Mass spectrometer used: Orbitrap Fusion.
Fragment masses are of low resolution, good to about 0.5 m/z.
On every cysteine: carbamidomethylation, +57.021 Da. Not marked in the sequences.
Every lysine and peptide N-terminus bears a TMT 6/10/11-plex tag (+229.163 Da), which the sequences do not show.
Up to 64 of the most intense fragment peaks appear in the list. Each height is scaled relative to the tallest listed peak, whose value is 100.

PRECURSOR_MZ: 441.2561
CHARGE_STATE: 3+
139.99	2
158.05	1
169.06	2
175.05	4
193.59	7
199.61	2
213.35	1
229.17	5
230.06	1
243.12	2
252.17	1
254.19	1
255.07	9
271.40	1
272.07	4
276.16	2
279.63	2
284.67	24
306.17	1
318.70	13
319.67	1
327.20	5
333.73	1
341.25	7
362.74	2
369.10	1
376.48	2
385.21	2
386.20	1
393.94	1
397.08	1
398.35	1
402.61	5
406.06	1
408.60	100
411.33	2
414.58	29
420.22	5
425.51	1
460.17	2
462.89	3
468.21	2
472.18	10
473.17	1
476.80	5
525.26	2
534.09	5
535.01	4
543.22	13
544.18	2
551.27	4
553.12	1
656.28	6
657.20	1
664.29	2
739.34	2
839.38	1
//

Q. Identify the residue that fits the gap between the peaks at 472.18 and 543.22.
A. That is a gap of 71.04, so it matches alanine (A) (residue mass 71.04).

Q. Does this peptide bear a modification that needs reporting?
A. Yes, the peptide bears phosphorylation on T3.

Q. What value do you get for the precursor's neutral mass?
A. 1320.746 Da, i.e. (m/z − 1.00728) × 3.

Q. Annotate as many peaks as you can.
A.
| m/z | ion |
|---|---|
| 175.05 | y1 |
| 472.18 | y4 |
| 543.22 | y5 |
| 656.28 | y6 |
| 255.07 | y2-NH3 |
| 739.34 | y7-H3PO4 |
| 468.21 | b2-NH3 |
| 284.67 | b3-H3PO4 2+ |
| 341.25 | b4-H3PO4 2+ |
| 476.80 | b7-H3PO4 2+ |
| 408.60 | p-H3PO4 3+ |
| 473.17 | y4 iso1 |
| 544.18 | y5 iso1 |
| 657.20 | y6 iso1 |

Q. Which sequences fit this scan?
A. RVT[+79.9663]IASLPR [99%]

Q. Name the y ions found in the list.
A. y1, y4, y5 and y6.